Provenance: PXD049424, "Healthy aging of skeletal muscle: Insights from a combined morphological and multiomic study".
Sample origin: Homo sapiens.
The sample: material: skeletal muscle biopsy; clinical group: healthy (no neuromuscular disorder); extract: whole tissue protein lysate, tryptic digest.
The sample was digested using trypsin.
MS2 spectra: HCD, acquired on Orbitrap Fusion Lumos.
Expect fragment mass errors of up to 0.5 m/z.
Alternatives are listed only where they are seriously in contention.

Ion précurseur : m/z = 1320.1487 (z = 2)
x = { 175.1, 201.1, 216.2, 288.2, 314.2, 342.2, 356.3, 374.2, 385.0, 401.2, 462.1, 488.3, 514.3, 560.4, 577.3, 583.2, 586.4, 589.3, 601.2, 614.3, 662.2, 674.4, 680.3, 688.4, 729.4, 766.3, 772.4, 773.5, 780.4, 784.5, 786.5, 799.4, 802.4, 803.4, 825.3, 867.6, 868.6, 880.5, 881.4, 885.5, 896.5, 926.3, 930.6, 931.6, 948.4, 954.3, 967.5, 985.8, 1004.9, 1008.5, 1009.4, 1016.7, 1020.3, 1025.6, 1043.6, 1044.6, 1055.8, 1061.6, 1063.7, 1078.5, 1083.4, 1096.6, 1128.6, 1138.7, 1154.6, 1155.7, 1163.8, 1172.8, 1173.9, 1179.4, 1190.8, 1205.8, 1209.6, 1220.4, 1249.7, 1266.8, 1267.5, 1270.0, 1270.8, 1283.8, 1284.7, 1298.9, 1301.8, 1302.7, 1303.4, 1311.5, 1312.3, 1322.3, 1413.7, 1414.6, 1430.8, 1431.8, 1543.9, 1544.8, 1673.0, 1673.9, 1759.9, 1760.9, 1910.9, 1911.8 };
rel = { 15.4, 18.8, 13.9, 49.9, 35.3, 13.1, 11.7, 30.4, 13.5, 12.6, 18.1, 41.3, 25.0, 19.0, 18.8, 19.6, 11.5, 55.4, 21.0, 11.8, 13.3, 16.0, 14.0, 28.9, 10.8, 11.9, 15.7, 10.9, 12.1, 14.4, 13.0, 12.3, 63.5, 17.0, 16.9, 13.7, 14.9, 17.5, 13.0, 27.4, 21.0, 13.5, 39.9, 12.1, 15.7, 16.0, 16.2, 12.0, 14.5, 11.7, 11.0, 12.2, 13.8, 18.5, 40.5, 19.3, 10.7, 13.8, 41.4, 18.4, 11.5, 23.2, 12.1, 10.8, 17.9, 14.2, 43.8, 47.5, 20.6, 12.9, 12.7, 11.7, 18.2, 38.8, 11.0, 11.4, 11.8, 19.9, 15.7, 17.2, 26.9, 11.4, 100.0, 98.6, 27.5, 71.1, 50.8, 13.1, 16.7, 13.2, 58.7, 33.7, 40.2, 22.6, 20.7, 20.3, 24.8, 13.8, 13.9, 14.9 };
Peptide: AELAESKC(triox)SELEEELKNVTNNLK
Posterior probability: 90%
Competing matches: none found
Modified residues: trioxidation on C8; Chemical formula: C108H183N29O45S; Calculated monoisotopic mass: 2638.2644 Da; Mass error: +7.0 ppm; Backbone bonds with an ion: 18 of 22; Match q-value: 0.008; Source protein: Tropomyosin alpha-3 chain (TPM3, P06753); Position in protein: 184-206; Taxon: Homo sapiens; Precursor neutral mass: 2638.283 Da
Assigned peaks: {"y11": 1301.8, "y11 isotope": 1302.7, "precursor-18^2+": 1311.5, "y7": 802.4, "y12": 1430.8, "y5": 589.3, "y10": 1172.8, "y20^2+": 1163.8, "y18^2+": 1063.7, "y4": 488.3, "y9": 1043.6, "y13": 1543.9, "y8": 930.6, "y21^2+": 1220.4, "b3": 314.2, "y12 isotope": 1431.8, "y3": 374.2, "y6": 688.4, "y11-17 or y22^2+": 1284.7, "b5": 514.3, "y15": 1759.9, "b10": 1096.6, "y13 isotope": 1544.8, "b6": 601.2, "y14": 1673.0, "y10 isotope": 1173.9, "y14 isotope": 1673.9, "y9 isotope": 1044.6, "b2": 201.1, "y9-18": 1025.6, "b10-18": 1078.5, "b11": 1209.6, "y10-18 or y20-18^2+": 1154.6, "b8 or y15^2+": 880.5, "y7 isotope": 803.4, "b9": 967.5, "y13^2+": 772.4, "y16 isotope": 1911.8, "y7-18": 784.5, "y16": 1910.9, "y15 isotope": 1760.9, "y8 isotope": 931.6, "y3-18": 356.3, "b7": 729.4}